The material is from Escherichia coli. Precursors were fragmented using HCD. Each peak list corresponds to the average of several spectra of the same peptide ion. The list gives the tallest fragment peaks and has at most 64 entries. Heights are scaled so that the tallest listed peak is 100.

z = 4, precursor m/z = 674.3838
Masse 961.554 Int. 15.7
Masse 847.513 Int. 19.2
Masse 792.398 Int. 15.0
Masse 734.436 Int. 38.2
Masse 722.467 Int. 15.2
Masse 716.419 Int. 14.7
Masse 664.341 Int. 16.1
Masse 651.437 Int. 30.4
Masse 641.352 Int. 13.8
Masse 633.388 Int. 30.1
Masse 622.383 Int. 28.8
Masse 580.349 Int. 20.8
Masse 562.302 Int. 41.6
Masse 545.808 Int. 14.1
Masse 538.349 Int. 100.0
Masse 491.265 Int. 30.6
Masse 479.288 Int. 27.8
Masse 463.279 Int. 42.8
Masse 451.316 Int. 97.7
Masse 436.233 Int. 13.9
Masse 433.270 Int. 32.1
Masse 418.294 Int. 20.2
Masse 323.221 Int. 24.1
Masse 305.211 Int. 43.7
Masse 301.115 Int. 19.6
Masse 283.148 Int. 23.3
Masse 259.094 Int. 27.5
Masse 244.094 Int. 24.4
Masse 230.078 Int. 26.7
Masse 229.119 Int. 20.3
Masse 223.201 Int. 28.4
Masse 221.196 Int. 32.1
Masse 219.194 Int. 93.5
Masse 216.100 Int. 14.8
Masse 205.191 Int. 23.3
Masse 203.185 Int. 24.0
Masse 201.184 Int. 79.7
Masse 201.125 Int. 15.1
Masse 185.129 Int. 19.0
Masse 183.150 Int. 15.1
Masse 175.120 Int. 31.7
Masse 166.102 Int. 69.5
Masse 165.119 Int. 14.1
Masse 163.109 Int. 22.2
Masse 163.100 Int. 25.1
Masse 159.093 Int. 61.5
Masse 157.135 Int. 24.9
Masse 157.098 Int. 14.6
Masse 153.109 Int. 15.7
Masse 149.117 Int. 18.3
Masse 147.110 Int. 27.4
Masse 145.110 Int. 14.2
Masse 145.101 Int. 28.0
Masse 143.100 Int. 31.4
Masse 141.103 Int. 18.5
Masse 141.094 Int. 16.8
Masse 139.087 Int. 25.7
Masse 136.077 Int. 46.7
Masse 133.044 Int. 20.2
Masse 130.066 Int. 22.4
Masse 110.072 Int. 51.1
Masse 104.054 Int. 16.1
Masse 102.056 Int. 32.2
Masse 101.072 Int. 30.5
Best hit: (+304.21)-SALGTLNEQDLLALN(+0.98)NALSK(+304.21) [45%] or (+304.21)-SALGTLNEQDLLALNN(+0.98)ALSK(+304.21) [40%]
Too few site-determining ions to place the modification firmly.
From protein: Outer membrane protein TolC (tolC, P02930) | Taxon: Escherichia coli
Fragment ions (top candidate):
101.072,imm. Q
102.056,imm. E
301.115,int. N(+0.98)NA
305.211,cleaved tag
451.316,y1
463.279,b2
538.349,y2
633.388,b4
651.437,y3
716.419,b5-H2O
722.467,y4
734.436,b5
847.513,b6
961.554,b7